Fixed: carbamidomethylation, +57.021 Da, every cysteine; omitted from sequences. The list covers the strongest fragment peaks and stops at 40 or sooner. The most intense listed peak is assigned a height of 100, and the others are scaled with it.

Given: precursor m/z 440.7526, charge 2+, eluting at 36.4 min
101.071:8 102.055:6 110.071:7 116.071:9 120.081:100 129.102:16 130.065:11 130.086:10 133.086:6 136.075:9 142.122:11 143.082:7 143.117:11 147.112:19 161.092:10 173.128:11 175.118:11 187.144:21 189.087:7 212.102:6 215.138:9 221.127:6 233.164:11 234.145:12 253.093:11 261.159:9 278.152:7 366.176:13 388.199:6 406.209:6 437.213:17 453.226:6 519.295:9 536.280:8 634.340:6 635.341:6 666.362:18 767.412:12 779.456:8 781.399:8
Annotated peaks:
101.071 imm. Q
120.081 imm. F
129.102 y1-18
130.086 y1-17
147.112 y1
187.144 a2
215.138 b2
233.164 internal FL-28
261.159 internal FL
278.152 y2
388.199 y3-18
406.209 y3
519.295 y4
666.362 y5
767.412 y6
Possible peptides:
1. LTFLQMK (confidence 99%)
Formula: C41H69N9O10S
Calculated mass: 879.4888 Da
Error: +2.1 ppm
Share of listed intensity explained: 54%
Bonds covered: 6 of 6
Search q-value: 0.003
Measured neutral mass: 879.491 Da
Probable co-eluting peptide: DHLAVFAESLSK, charge 3, m/z 439.57; its peaks: y2 234.145, b2 253.093, b3 366.176, b4 437.213, b5 536.280, y6 634.340

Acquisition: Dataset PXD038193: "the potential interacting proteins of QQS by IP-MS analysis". Taxon: Arabidopsis thaliana. Peptides were produced with trypsin as the protease. The mass spectrometer used was LTQ, with HCD as the fragmentation method.